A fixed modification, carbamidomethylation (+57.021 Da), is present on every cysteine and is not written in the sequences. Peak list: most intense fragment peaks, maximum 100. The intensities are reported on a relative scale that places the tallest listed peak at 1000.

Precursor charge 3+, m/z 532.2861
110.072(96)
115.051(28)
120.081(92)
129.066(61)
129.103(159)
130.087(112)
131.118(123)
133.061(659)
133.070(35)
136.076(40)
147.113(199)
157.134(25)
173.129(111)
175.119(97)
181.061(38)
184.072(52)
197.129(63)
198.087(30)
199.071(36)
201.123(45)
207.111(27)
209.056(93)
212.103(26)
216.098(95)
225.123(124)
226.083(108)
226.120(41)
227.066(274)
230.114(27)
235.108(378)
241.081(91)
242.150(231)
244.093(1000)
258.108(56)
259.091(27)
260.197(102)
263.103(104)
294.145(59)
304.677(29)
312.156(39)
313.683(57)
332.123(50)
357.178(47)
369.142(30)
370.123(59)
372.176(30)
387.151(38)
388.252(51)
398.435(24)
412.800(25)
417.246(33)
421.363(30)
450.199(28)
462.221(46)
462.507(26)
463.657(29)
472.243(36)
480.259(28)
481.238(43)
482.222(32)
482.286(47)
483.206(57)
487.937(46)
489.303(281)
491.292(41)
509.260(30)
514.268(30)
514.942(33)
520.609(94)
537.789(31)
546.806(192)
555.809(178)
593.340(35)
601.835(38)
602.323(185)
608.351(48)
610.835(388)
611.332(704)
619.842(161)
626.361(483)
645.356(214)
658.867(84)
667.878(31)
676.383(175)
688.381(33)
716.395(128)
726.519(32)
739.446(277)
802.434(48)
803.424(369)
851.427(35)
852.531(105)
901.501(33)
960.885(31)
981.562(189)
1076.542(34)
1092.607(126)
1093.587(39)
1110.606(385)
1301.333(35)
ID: DQLQEELLHTQLK (0.99)
Molecular formula: C69H115N19O24
Error: +0.1 ppm
Matched intensity: 60%
Bonds covered: 11 of 12
Protein match: Dynamin-like GTPase OPA1, mitochondrial (OPA1, O60313)
Taxon: Homo sapiens
Precursor neutral mass: 1593.836 Da
Residues whose order the peaks leave open: D1-Q2
Annotation: 147.113 (y1+) | 260.197 (y2+) | 388.252 (y3+) | 489.303 (y4+) | 626.361 (y5+) | 313.683 (y5++) | 739.446 (y6+) | 852.531 (y7+) | 981.562 (y8+) | 491.292 (y8++) | 1110.606 (y9+) | 555.809 (y9++) | 619.842 (y10++) | 676.383 (y11++) | 244.093 (b2+) | 357.178 (b3+) | 129.103 (y1-H2O+) | 130.087 (y1-NH3+) | 608.351 (y5-H2O+) | 304.677 (y5-H2O++) | 482.286 (y8-H2O++) | 1092.607 (y9-H2O+) | 1093.587 (y9-NH3+) | 546.806 (y9-H2O++) | 610.835 (y10-H2O++) | 611.332 (y10-NH3++) | 667.878 (y11-NH3++) | 226.083 (b2-H2O+) | 227.066 (b2-NH3+) | 216.098 (a2+) | 212.103 (int. TQ-H2O) | 230.114 (int. TQ) | 241.081 (int. EE-H2O) | 242.150 (int. QL) | 258.108 (int. QE) | 259.091 (int. EE) | 369.142 (int. QEE-H2O) | 372.176 (int. EEL) | 387.151 (int. QEE) | 480.259 (int. LHTQ) | 110.072 (Imm-H)

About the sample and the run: The sample originates from Homo sapiens. Method used for fragmentation: HCD.